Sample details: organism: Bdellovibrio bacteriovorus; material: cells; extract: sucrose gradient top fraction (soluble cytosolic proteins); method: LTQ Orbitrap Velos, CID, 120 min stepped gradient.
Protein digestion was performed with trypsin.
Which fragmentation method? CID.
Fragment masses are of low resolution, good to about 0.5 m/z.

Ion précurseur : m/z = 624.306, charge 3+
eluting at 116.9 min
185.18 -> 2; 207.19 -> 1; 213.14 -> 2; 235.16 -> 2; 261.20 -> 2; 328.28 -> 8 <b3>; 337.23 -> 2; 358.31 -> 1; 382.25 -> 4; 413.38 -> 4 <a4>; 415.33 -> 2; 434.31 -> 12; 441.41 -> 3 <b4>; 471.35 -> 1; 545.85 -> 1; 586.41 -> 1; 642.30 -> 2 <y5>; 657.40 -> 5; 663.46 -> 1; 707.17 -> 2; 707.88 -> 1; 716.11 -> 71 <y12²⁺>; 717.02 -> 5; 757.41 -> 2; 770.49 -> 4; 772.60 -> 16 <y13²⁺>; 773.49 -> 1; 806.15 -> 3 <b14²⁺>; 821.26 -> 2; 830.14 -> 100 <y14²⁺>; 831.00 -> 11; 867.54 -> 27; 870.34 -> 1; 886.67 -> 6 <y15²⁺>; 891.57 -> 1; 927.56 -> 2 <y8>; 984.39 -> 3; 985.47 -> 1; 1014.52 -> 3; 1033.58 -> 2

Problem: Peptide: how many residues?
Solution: 16 residues long.

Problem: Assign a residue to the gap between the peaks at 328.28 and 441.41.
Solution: gap=113.13; residue=leucine or isoleucine (L/I); residue mass=113.08

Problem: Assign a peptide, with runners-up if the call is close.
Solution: VLDIWGPYGLDHEDNK [99%]

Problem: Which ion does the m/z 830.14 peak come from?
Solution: The peak at m/z 830.14 is y14²⁺: the last 14 residues (DIWGPYGLDHEDNK), charge 2+.

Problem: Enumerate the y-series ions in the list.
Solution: y5, y8, y12, y13, y14 and y15.

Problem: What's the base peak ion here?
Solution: It is y14²⁺ at m/z 830.14: the last 14 residues (DIWGPYGLDHEDNK), charge 2+.

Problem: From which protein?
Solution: Electron transfer flavoprotein-ubiquinone oxidoreductase (B9G79_13825, A0A1Z3NAT1, Bdellovibrio bacteriovorus), residues 451 to 466.